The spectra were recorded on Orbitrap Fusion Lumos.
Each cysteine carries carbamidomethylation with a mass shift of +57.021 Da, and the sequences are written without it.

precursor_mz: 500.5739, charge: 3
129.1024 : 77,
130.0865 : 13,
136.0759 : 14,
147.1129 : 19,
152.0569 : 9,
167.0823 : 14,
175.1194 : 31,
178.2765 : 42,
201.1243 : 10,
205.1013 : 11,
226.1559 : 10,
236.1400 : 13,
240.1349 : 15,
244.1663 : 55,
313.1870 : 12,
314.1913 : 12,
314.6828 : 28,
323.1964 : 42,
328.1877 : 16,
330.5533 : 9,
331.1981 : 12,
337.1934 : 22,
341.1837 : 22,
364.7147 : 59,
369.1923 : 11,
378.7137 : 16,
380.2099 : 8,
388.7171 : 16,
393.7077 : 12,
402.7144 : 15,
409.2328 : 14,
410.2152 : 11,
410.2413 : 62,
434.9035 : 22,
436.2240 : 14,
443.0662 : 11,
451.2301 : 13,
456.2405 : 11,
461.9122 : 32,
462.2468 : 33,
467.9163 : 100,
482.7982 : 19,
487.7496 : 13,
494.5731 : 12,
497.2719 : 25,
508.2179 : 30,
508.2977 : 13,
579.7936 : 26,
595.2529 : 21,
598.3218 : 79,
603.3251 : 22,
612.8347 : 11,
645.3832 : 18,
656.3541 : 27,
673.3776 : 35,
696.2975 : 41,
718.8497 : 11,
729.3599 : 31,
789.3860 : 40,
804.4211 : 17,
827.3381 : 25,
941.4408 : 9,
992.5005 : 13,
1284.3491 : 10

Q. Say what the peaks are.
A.
147.1129  y1 +K
244.1663  y2 +P
508.2179  y4 +PS(ph)
595.2529  y5 +S
696.2975  y6 +T
827.3381  y7 +M
673.3776  b6
337.1934  b6++
804.4211  b7 +M
402.7144  b7++
992.5005  b9 +TS
129.1024  y1-H2O
130.0865  y1-NH3
226.1559  y2-H2O
313.1870  y3-H3PO4
410.2413  y4-H3PO4
497.2719  y5-H3PO4
598.3218  y6-H3PO4
729.3599  y7-H3PO4
508.2977  b5-H2O
656.3541  b6-NH3
328.1877  b6-H2O++
393.7077  b7-H2O++
487.7496  b9-H2O++
579.7936  b11-H3PO4++
645.3832  a6
467.9163  precursor-H3PO4+++
494.5731  precursor-H2O+++

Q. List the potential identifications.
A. KRGPSFMTSPS(ph)PK
Certainty: 0.98

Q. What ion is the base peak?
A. m/z: 467.9163 | Ion: precursor-H3PO4+++ | Description: the whole peptide after loss of phosphoric acid

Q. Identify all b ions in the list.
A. b6, b7 and b9.

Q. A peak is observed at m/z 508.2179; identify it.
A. The m/z 508.2179 peak is y4, meaning the last 4 residues (PSPK), charge 1+.